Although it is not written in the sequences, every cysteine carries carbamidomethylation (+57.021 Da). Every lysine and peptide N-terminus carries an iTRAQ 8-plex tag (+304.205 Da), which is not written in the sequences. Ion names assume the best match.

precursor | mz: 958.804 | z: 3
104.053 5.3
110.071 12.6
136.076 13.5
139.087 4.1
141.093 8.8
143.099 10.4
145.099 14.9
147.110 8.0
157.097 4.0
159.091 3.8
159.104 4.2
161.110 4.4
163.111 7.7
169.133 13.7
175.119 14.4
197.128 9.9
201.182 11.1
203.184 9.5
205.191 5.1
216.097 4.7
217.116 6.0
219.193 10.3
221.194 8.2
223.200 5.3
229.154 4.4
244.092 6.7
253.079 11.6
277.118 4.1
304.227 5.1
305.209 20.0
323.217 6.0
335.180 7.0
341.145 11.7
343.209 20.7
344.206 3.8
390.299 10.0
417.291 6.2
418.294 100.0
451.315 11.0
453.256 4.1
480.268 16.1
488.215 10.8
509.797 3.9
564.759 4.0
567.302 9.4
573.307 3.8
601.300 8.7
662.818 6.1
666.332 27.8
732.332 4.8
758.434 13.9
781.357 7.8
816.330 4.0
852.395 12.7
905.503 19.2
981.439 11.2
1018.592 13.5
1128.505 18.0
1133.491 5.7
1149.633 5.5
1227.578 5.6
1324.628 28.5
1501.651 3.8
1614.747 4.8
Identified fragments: y1 at 175.12, y3 at 343.21, y4 at 480.27, y6 at 666.33, y7 at 781.36, y8 at 852.40, y9 at 981.44, y10 at 1128.51, y10++ at 564.76, y11 at 1227.58, y12 at 1324.63, y12++ at 662.82, b1 at 418.29, b5 at 758.43, b6 at 905.50, b7 at 1018.59, b8 at 1149.63, a1 at 390.30, int. PV-CO at 169.13, int. PV at 197.13, int. TN at 216.10, int. NE at 244.09, int. EF at 277.12, int. NEP at 341.15, int. PGGEF at 488.22, int. PGGEFI at 601.30, imm M at 104.05, imm H at 110.07
Assignment: IPGGEFIMGTNEPVFEADGEHPAR, probability 0.99
Molecular formula: C120[13C]7H192N33[15N]O40S
Calculated monoisotopic mass: 2873.3961 Da
Cleavages seen: 15 of 23
Protein's organism: Penaeus vannamei
Measured neutral mass: 2873.390 Da

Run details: The sample is from Penaeus vannamei. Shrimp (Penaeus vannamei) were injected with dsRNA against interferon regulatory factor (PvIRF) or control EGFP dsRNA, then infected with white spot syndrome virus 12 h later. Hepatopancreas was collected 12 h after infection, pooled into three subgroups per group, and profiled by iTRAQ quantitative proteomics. Recorded for this sample: material: hepatopancreas; treatment: white spot syndrome virus infection; time: 12 h post infection. Enzyme: trypsin. Measured on Q Exactive HF.